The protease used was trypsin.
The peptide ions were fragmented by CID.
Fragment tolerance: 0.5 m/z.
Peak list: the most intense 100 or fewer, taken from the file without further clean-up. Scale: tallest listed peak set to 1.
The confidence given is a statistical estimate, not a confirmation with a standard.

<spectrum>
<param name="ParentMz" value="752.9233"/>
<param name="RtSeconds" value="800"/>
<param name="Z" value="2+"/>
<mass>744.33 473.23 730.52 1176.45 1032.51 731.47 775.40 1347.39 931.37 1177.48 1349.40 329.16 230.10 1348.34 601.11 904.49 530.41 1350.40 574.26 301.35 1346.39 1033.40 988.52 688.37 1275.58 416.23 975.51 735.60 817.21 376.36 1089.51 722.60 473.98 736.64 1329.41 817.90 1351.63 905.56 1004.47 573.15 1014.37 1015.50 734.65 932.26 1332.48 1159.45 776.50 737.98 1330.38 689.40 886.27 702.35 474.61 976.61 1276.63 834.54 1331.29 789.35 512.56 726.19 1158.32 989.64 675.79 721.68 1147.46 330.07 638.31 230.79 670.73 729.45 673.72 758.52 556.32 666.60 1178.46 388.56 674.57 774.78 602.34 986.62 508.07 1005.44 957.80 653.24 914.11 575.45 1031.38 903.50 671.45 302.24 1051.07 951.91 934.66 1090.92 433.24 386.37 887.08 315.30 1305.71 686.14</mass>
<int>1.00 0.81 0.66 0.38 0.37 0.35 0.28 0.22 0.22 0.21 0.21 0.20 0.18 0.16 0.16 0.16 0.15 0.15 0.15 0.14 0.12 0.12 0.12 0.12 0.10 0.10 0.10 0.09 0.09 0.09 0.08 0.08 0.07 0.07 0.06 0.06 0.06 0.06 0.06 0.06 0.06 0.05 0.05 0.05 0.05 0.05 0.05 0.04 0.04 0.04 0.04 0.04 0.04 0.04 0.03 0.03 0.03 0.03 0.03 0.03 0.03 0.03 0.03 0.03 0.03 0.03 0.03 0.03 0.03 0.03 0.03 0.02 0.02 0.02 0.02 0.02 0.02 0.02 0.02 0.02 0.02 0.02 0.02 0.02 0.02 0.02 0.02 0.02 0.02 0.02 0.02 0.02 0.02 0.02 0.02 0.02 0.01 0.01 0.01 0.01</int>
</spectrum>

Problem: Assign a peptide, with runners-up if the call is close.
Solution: (tmt)-VSNAESNTPK(tmt) [99%]

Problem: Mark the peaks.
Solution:
301.35,a1
329.16,b1
376.36,y1
416.23,b2
473.23,y2
530.41,b3
556.32,y3-H2O
573.15,a4
574.26,y3
575.45,y3 iso1
601.11,b4
688.37,y4
689.40,y4 iso1
702.35,a5
730.52,b5
731.47,b5 iso1
744.33,precursor-H2O^2
775.40,y5
776.50,y5 iso1
789.35,a6
817.21,b6
904.49,y6
905.56,y6 iso1
931.37,b7
932.26,b7 iso1
975.51,y7
976.61,y7 iso1
1004.47,a8
1014.37,b8-H2O
1032.51,b8
1033.40,b8 iso1
1089.51,y8
1159.45,y9-NH3
1176.45,y9
1177.48,y9 iso1

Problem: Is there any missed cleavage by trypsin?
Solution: No.

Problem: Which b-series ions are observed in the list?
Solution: b1, b2, b3, b4, b5, b6, b7 and b8.

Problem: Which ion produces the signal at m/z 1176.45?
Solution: Peak at m/z 1176.45, assigned y9: the last 9 residues (SNAESNTPK), charge 1+.